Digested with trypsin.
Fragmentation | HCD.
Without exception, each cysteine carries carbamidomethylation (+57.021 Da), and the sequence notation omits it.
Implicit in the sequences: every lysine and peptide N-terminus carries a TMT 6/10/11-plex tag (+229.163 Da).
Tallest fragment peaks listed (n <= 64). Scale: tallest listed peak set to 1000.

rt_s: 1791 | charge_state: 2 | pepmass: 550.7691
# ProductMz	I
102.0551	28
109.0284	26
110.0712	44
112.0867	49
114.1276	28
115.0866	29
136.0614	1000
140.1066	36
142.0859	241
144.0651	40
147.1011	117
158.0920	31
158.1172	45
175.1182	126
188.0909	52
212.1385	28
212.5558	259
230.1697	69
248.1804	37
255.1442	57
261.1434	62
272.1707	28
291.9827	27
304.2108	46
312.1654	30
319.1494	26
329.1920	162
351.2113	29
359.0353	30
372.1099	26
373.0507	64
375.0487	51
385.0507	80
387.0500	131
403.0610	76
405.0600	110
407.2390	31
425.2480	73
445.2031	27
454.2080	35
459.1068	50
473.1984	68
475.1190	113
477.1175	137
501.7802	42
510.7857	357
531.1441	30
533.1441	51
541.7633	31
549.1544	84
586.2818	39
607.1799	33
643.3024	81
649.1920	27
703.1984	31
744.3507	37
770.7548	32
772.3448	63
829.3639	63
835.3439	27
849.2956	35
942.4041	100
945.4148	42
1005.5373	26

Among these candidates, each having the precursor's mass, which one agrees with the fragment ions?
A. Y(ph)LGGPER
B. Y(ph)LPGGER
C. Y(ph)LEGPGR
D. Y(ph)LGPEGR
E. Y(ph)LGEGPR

Y(ph)LGEGPR, choice E.

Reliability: 99%
Interpreted peaks:
175.12,y1
272.17,y2
329.19,y3
473.20,b1
586.28,b2
643.30,b3
772.34,b4
829.36,b5
158.09,y1-NH3
255.14,y2-NH3
312.17,y3-NH3
445.20,a1
744.35,a4
501.78,p-H3PO4 2+
541.76,p-H2O 2+
102.06,imm E
112.09,imm R-NH3
230.17,cleaved tag